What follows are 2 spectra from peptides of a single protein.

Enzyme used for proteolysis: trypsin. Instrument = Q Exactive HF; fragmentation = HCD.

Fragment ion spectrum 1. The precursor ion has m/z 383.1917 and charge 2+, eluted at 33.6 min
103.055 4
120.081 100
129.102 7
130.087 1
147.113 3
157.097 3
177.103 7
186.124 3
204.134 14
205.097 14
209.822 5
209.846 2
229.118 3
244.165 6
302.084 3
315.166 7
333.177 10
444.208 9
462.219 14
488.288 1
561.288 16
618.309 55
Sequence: FGVEEGK
Est. probability: 0.99
Fragment ions: 120.081 = F immonium | 129.102 = y1-H2O | 130.087 = y1-NH3 | 147.113 = y1 | 157.097 = GV internal | 177.103 = a2 | 186.124 = y2-H2O | 204.134 = y2 | 205.097 = b2 | 229.118 = VE internal | 315.166 = y3-H2O | 333.177 = y3 | 444.208 = y4-H2O | 462.219 = y4 | 561.288 = y5 | 618.309 = y6

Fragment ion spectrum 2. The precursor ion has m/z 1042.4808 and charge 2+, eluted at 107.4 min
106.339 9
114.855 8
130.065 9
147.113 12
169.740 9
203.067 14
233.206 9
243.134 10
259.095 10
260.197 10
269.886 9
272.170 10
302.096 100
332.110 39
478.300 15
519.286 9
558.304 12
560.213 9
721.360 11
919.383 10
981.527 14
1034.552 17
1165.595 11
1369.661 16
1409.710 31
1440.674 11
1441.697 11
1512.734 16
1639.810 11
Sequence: SDELDDPFMNNSQIFALK
Est. probability: 0.99
Fragment ions: 147.113 = y1 | 203.067 = b2 | 260.197 = y2 | 332.110 = b3 | 478.300 = y4 | 560.213 = b5 | 919.383 = b8 | 1034.552 = y9 | 1165.595 = y10 | 1409.710 = y12 | 1639.810 = y14

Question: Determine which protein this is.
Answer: Phosphoribosylaminoimidazole-succinocarboxamide synthase (purC, A0A3Q8C907, Liquorilactobacillus hordei).

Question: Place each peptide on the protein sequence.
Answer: FGVEEGK (103-109), SDELDDPFMNNSQIFALK (122-139).

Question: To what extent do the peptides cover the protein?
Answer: In residues: 25 of 239, or 10%.